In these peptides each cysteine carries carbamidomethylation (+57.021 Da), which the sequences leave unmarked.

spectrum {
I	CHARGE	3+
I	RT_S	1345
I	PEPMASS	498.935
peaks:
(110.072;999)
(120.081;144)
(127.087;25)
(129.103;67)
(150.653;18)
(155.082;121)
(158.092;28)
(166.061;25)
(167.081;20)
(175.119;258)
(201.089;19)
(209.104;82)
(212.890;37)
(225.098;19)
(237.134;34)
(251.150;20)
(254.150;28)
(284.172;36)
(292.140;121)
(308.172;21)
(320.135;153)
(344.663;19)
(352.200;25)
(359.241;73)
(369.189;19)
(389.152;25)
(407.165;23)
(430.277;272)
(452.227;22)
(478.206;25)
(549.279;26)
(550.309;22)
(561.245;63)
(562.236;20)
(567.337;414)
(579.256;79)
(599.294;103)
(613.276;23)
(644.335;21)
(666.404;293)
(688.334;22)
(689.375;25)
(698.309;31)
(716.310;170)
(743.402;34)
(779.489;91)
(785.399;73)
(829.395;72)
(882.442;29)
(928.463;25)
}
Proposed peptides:
* [Gln->pyro-Glu]-QAHSATHLVHAALR - good, 95%
* [Gln->pyro-Glu]-QAHSATHLVHAAIR - speculative, 5%
Leucine and isoleucine cannot be told apart here.
Modified residues: cyclisation to pyroglutamate on the N-terminus
Molecular formula: C65H103N23O18
Calculated monoisotopic mass: 1493.7851 Da
Matched intensity: 80%
Bonds covered: 10 of 13
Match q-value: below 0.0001
Precursor neutral mass: 1493.783 Da
Residues whose order the peaks leave open: Q1-H3, A12-L13
Fragment annotation under the best match: imm H at 110.072, y5 at 567.337, y6 at 666.404, y4 at 430.277, y1 at 175.119, b7 at 716.310, b3 at 320.135, a2 at 155.082, a3 at 292.140, y7 at 779.489, internal-AH at 209.104, b6 at 579.256, y3 at 359.241, b8 at 829.395, b6-H2O at 561.245, y5++ at 284.172, internal-VH at 237.134, y1-NH3 at 158.092, b5 at 478.206, internal-THL at 352.200, b9 at 928.463, b4 at 407.165, y5-NH3 at 550.309, internal-VHA at 308.172, internal-HL at 251.150, internal-HS at 225.098

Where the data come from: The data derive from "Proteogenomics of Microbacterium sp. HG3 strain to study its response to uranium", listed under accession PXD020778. Source species: Microbacterium sp. Recorded for this sample: strain: HG3. Digestion of the proteins employed trypsin. Data acquired on Q Exactive HF.